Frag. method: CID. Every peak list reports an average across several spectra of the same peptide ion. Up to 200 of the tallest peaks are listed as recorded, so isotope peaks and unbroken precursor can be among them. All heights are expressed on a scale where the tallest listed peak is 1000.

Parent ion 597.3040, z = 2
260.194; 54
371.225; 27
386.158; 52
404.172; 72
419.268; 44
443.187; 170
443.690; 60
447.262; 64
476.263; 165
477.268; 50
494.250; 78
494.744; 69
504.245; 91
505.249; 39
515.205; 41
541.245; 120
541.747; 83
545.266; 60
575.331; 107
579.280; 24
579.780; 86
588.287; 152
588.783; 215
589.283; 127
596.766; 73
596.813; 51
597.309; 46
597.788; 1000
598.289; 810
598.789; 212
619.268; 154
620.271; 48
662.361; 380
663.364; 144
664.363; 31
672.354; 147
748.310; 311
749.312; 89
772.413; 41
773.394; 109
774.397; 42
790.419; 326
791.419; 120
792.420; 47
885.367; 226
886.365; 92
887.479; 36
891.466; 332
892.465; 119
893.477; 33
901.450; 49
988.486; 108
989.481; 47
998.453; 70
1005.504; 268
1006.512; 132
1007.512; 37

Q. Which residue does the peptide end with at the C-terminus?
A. K, lysine.

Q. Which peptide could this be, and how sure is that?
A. STNTQSVSELK (confidence 99%)

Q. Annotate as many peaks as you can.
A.
ion	m/z
y_2	260.194
y_3-H2O	371.225
b_4-H2O	386.158
b_4	404.172
y_4	476.263
y_4+i	477.268
y_9-H2O(2+)	494.250
y_9-NH3(2+)	494.744
b_5-NH3	515.205
y_10-NH3(2+)	545.266
y_5	575.331
prec-H2O(2+)	588.287
prec-NH3(2+)	588.783
prec-NH3(2+)+i	589.283
y_6	662.361
y_6+i	663.364
y_6+2i	664.363
y_7-H2O	772.413
y_7-NH3	773.394
y_7-NH3+i	774.397
y_7	790.419
y_7+i	791.419
y_7+2i	792.420
y_8	891.466
y_8+i	892.465
y_8+2i	893.477
y_9-NH3	988.486
y_9-NH3+i	989.481
y_9	1005.504
y_9+i	1006.512
y_9+2i	1007.512